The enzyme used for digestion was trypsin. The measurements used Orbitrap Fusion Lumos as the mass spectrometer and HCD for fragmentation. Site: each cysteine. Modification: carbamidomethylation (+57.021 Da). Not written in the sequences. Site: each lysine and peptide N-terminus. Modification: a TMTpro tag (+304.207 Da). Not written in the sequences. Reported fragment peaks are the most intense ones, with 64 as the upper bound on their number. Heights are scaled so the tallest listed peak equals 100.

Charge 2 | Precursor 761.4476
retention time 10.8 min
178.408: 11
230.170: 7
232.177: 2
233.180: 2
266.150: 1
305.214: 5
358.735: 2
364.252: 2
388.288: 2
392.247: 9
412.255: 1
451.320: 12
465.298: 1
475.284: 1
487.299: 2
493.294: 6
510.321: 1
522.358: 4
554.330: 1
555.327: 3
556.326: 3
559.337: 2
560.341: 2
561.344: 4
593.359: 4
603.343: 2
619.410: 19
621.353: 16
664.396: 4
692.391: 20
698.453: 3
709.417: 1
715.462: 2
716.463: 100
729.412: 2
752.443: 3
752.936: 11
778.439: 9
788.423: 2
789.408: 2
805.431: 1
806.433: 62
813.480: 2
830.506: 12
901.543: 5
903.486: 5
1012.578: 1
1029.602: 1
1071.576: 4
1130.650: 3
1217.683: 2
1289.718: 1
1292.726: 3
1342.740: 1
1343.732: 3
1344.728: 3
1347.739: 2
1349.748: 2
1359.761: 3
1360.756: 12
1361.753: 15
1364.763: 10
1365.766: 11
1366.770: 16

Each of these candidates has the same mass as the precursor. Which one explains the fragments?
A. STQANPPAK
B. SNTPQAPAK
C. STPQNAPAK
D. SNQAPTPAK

Answer: A (STQANPPAK). Series b and y, matched ions: 16 for A, 7 for B, 9 for C and 7 for D.

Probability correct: 99%
Labelled peaks:
451.320 y_1
522.358 y_2
619.410 y_3
716.463 y_4
358.735 y_4(2+)
830.506 y_5
901.543 y_6
1029.602 y_7
1130.650 y_8
392.247 b_1
493.294 b_2
621.353 b_3
692.391 b_4
806.433 b_5
903.486 b_6
1071.576 b_8
698.453 y_4-H2O
813.480 y_5-NH3
1012.578 y_7-NH3
475.284 b_2-H2O
603.343 b_3-H2O
788.423 b_5-H2O
789.408 b_5-NH3
364.252 a_1
465.298 a_2
593.359 a_3
664.396 a_4
778.439 a_5
752.443 p-H2O(2+)
752.936 p-NH3(2+)
266.150 int(PPA)
305.214 tag ion